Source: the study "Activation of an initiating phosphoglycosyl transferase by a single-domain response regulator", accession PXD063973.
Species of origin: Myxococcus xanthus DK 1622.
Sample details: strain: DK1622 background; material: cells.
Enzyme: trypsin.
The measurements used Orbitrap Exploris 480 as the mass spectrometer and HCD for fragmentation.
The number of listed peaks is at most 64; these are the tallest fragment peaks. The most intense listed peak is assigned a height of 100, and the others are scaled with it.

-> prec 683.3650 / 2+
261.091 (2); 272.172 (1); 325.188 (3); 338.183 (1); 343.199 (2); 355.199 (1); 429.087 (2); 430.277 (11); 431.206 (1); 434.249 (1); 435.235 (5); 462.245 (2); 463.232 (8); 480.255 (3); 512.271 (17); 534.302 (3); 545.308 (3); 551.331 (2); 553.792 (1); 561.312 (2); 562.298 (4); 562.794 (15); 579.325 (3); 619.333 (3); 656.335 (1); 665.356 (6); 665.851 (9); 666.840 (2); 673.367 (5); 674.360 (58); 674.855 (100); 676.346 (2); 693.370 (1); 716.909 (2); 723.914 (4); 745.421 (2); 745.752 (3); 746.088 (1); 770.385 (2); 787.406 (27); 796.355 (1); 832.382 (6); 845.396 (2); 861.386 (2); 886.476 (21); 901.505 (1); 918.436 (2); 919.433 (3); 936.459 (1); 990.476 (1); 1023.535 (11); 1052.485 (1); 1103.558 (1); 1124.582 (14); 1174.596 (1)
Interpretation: QLTHVNQDALAR
Probability correct: 99%
Modifications: none
Formula: C57H96N20O19
Calculated mass: 1364.7161 Da
Matched intensity: 85%
Cleavages seen: 8 of 11
From protein: Peptidase, S9C (Acylaminoacyl-peptidase) subfamily (MXAN_6601, Q1CY03)
Position in protein: 456-467
Organism: Myxococcus xanthus
Observed mass: 1364.715 Da
Stretches of unproven order: A9-R12
Peak identities:
b3-H2O 325.19
b6-H2O++ 338.18
b3 343.20
y4 430.28
b4-H2O 462.25
b4-NH3 463.23
b4 480.26
y9++ 512.27
y5 545.31
a5 551.33
y10-H2O++ 553.79
b5-H2O 561.31
b5-NH3 562.30
y10++ 562.79
b5 579.33
y11++ 619.33
y6-NH3 656.34
y6 673.37
precursor-H2O++ 674.36
precursor-NH3++ 674.86
b6-NH3 676.35
b6 693.37
y7-NH3 770.39
y7 787.41
y8 886.48
b8-H2O 918.44
b8-NH3 919.43
b8 936.46
b9-NH3 990.48
y9 1023.54
b10-NH3 1103.56
y10 1124.58
b11-NH3 1174.60